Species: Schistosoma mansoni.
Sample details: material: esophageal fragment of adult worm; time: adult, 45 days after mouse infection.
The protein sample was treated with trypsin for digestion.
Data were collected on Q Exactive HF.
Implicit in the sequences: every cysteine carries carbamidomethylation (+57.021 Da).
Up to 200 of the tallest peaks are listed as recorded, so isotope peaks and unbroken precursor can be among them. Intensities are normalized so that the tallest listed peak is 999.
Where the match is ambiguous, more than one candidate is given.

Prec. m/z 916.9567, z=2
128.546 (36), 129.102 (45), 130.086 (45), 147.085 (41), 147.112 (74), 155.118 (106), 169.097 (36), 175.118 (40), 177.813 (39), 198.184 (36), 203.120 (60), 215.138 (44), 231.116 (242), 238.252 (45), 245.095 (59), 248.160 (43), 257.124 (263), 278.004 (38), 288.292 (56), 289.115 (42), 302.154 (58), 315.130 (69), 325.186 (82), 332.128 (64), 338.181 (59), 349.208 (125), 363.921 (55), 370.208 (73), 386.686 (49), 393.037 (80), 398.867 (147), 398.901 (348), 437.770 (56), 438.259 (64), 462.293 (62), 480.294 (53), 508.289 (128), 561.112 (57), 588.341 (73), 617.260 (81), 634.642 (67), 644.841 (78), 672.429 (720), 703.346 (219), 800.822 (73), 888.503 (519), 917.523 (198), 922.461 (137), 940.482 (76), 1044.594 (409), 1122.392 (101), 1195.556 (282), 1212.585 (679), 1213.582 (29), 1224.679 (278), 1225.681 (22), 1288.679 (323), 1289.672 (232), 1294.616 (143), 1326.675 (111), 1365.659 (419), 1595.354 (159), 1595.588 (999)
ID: VMAENPM(ox)GVSEPLLTTK
Match confidence: 0.99
Other possibilities: n/a
Modifications: oxidation on M7; Elemental formula: C78H133N19O27S2; Neutral mass: 1831.899 Da
Annotation:
ion	m/z
y1	147.112
y2	248.160
y3	349.208
y4	462.293
y6	672.429
y8	888.503
y10	1044.594
y12	1288.679
y12++	644.841
b2	231.116
b3	302.154
y1-H2O	129.102
y1-NH3	130.086
y12-CH4SO	1224.679
a2	203.120
int AEN	315.130
int MAE	332.128
int PM(ox)GVSE	617.260
y12-CH4SO isotope	1225.681
y12 isotope	1289.672